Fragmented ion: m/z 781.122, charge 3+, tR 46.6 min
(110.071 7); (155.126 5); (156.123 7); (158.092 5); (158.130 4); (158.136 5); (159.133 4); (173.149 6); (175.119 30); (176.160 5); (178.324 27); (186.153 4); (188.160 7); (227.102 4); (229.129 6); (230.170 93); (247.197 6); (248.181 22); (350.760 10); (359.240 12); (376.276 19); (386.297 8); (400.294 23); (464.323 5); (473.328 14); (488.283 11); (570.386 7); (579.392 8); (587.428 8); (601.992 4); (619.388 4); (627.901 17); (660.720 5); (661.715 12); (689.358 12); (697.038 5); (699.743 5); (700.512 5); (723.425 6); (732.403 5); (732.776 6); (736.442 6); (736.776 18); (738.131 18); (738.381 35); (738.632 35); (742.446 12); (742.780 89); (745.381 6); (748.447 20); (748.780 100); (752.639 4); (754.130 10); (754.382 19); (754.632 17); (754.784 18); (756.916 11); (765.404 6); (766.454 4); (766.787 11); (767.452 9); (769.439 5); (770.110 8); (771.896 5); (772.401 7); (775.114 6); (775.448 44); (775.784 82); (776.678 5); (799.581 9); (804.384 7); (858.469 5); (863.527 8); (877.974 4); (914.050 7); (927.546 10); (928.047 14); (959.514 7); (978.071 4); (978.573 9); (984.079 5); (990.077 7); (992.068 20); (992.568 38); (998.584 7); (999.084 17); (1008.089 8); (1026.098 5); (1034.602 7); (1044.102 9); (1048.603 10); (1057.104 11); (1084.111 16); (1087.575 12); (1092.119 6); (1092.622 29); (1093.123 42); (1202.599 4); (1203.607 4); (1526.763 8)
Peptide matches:
1. [TMT6plex]-K[TMT6plex]LVPSRDQTLQEELAR, very high, 99%
Elemental formula: C96[13C]8H179N27[15N]2O31
Share of listed intensity explained: 37%
Bond coverage: 12 of 15
Source protein: Alpha-actinin-3 (Actn3, O88990)
Protein's organism: Mus musculus
Marked peaks: y1-NH3+ at 158.092, y1+ at 175.119, y2-NH3+ at 229.129, tag ion at 230.170, b2++ at 350.760, y3+ at 359.240, b3++ at 400.294, y4+ at 488.283, b6++ at 570.386, b1+ at 587.428, b7-NH3++ at 619.388, b7++ at 627.901, b2+ at 700.512, b9++ at 742.446, y6+ at 745.381, y13++ at 771.896, y13++ 13C at 772.401, p-H2O+++ at 775.114, p-NH3+++ at 775.448, p-NH3+++ 13C at 775.784, b3+ at 799.581, y7+ at 858.469, y15++ at 877.974, b12++ at 927.546, b12++ 13C at 928.047, y8+ at 959.514, b13++ at 992.068, b13++ 13C at 992.568, b14++ at 1048.603, y9+ at 1087.575, y10+ at 1202.599, y10+ 13C at 1203.607

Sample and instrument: The material is from Mus musculus. Sample details: strain: C57BL/6J; material: quadriceps muscle; extract: TiO2 phosphopeptide enrichment (acetyl-lysine flow-through); sex: male; mixed groups: young, aged, aged + Corylin, pooled reference. Digestion enzyme: trypsin. Analysis was carried out on Orbitrap Fusion Lumos.